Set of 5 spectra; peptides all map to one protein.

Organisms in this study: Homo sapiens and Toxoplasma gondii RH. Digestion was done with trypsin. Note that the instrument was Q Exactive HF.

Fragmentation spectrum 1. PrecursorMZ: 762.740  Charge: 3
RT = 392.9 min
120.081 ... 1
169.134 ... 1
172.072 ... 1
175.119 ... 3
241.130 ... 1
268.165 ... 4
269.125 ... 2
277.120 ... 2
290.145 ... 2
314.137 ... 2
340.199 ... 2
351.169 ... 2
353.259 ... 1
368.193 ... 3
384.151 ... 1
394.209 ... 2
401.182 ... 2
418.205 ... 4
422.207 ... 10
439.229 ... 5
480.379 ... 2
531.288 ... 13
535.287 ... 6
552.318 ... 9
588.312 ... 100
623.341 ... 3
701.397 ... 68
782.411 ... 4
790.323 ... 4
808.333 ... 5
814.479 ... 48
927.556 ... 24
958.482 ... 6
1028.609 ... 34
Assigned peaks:
ion	m/z
y1 +R	175.119
y2 +D	290.145
y3 +Q	418.205
y4 +I	531.288
y5 +G	588.312
y6 +L	701.397
y7 +L	814.479
y8 +L	927.556
y9 +T	1028.609
b2 +GN	172.072
b3 +P	269.125
b4 +V	368.193
b5 +A	439.229
b6 +I	552.318
y3-NH3	401.182
b4-NH3	351.169
b5-NH3	422.207
b6-NH3	535.287
a3	241.130
a4	340.199
int. PVA	268.165
int. FE	277.120
imm F	120.081
First choice: GNPVAIAFEETETLLLGIQDR [0.99]

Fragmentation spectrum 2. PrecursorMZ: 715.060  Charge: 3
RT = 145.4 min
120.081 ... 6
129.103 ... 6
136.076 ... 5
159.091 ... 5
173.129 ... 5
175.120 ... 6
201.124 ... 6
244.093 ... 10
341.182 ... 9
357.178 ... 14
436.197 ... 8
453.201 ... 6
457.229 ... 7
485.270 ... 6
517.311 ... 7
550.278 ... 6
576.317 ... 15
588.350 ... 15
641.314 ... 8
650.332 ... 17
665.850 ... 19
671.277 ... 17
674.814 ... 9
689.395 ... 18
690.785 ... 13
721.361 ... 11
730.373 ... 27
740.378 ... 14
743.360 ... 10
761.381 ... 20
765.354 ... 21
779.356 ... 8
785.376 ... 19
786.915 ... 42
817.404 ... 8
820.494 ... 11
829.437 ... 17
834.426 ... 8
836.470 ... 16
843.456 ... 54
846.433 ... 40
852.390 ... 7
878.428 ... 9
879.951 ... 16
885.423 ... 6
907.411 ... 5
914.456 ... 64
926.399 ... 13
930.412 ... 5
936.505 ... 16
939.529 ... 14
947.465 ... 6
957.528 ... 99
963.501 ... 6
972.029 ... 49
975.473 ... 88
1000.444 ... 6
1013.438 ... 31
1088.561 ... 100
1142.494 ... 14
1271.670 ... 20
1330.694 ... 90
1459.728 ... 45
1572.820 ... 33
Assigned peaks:
ion	m/z
y1 +R	175.120
y4 +TIQ	517.311
y5 +A	588.350
y7 +EE	846.433
y8 +E	975.473
y9 +I	1088.561
y12 +GGK	1330.694
y12 2+	665.850
y13 +E	1459.728
y13 2+	730.373
y14 +L	1572.820
y14 2+	786.915
y15 2+ +L	843.456
y17 2+ +SV	936.505
y18 2+ +A	972.029
b2 +VT	201.124
y13-H2O 2+	721.361
y18-NH3 2+	963.501
b4-H2O	341.182
a2	173.129
int. EGG	244.093
int. LEGG	357.178
First choice: VTASVLLEGGKIEEEATIQR [0.99]

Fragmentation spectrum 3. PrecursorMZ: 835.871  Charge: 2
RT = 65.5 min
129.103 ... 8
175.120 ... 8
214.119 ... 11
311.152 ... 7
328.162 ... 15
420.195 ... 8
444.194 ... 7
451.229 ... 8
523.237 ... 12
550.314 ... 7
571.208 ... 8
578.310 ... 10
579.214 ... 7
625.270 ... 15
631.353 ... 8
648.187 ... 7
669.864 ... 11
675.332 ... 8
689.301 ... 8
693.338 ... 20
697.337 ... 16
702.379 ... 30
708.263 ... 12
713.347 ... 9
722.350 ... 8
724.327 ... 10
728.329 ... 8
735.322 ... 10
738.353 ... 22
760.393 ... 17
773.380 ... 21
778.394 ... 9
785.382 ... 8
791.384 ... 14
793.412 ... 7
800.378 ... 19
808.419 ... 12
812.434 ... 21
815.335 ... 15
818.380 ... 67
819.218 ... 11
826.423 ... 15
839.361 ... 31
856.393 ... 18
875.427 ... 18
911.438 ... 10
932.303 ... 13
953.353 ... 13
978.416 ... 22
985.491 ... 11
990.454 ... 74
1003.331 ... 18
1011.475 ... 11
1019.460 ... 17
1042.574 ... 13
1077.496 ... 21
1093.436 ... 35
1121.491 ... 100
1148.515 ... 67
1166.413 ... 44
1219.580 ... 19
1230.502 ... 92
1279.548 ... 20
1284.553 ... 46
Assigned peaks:
ion	m/z
y4	523.237
y6 +YE	815.335
y7 +Y	978.416
y8 +D	1093.436
y9 +H	1230.502
b2 +VN	214.119
b3 +N	328.162
b5 +IH	578.310
b6 +D	693.338
b7 +Y	856.393
b8 +Y	1019.460
b9 +E	1148.515
b10 +M	1279.548
y1-H2O	129.103
b6-H2O	675.332
b7-NH3	839.361
b7-NH3 2+	420.195
a5	550.314
int. DYYE	571.208
First choice: VNNIHDYYEMNMK [0.99]

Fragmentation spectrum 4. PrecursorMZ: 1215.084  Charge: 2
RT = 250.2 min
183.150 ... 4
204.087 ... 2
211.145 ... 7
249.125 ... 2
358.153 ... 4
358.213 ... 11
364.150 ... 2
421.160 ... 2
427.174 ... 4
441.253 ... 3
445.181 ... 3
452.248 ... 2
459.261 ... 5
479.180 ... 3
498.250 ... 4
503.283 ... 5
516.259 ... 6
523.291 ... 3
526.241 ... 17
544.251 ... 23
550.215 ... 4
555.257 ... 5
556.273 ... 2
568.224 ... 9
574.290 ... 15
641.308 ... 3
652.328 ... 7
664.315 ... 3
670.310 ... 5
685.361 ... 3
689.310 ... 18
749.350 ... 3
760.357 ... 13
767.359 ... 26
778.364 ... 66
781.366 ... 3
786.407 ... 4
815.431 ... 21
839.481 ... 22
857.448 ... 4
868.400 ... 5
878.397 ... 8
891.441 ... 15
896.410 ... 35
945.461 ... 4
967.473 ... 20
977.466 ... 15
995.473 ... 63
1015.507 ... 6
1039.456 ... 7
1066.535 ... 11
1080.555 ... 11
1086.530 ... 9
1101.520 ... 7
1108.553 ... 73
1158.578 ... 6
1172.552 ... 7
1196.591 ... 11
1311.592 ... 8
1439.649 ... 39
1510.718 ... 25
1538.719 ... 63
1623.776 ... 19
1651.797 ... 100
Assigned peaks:
ion	m/z
y4	421.160
y5 +F	568.224
y7 +PL	778.364
y8 +L	891.441
b3 +HGY	358.153
b4 +S	445.181
b5 +V	544.251
b6 +P	641.308
b9 +PGT	896.410
b11 +VA	1066.535
b14 +EDE	1439.649
b15 +V	1538.719
b16 +L	1651.797
y5-H2O	550.215
y7-H2O	760.357
b4-H2O	427.174
b5-H2O	526.241
b10-H2O	977.466
a5	516.259
a15	1510.718
int. LP-CO	183.150
int. LP	211.145
int. FT	249.125
int. PLF	358.213
int. FTD	364.150
int. PPGTV	452.248
int. PLFT	459.261
int. FTDD	479.180
int. PPGTVA	523.291
int. PLFTD	574.290
First choice: HGYSVPPGTVAEDEVLPLFTDDA [0.99]

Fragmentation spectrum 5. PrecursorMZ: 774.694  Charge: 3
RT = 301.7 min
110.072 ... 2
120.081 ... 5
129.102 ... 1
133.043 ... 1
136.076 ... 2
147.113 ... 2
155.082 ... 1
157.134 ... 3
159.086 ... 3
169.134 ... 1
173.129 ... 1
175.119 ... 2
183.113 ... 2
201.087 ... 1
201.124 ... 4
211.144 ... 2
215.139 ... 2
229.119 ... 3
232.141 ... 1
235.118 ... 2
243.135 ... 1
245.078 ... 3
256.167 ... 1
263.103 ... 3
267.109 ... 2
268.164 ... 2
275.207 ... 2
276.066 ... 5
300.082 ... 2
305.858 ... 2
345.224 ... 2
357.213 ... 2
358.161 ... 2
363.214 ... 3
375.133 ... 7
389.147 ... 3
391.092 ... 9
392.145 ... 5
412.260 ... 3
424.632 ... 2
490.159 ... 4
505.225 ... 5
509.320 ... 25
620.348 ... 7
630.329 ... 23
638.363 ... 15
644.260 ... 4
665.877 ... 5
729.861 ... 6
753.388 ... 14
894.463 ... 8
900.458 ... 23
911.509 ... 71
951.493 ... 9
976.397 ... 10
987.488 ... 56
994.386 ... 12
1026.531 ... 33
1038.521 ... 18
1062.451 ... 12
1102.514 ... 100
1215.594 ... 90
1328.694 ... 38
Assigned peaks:
ion	m/z
y1 +K	147.113
y2 +K	275.207
y3 +H	412.260
y4 +P	509.320
y5 +E	638.363
y6 +D	753.388
y7 +F	900.458
y8 +S	987.488
y9 +D	1102.514
y10 +L	1215.594
y11 +L	1328.694
b2 +LD	229.119
b3 +C[+57.0215]	389.147
b8	994.386
y1-H2O	129.102
y5-H2O	620.348
a2	201.124
int. EL-CO	215.139
int. PH	235.118
int. EL	243.135
int. DE	245.078
int. FD	263.103
int. DC[+57.0215]	276.066
int. DEL	358.161
int. PHK	363.214
int. C[+57.0215]DV	375.133
int. DC[+57.0215]D	391.092
int. FDE	392.145
int. DC[+57.0215]DV	490.159
imm H	110.072
imm F	120.081
imm C(cam)	133.043
First choice: LDC[+57.0215]DVFDELLDSFDEPHKK [0.99]

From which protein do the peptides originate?
Translation initiation factor eIF2B subunit gamma (BN1205_038040, A0A125YNU4, Toxoplasma gondii).

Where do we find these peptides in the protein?
GNPVAIAFEETETLLLGIQDR (224-244), LDCDVFDELLDSFDEPHKK (325-343), VNNIHDYYEMNMK (387-399), VTASVLLEGGKIEEEATIQR (462-481), HGYSVPPGTVAEDEVLPLFTDDA (503-525).

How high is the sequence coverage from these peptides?
covered=96; length=525 residues; coverage=18%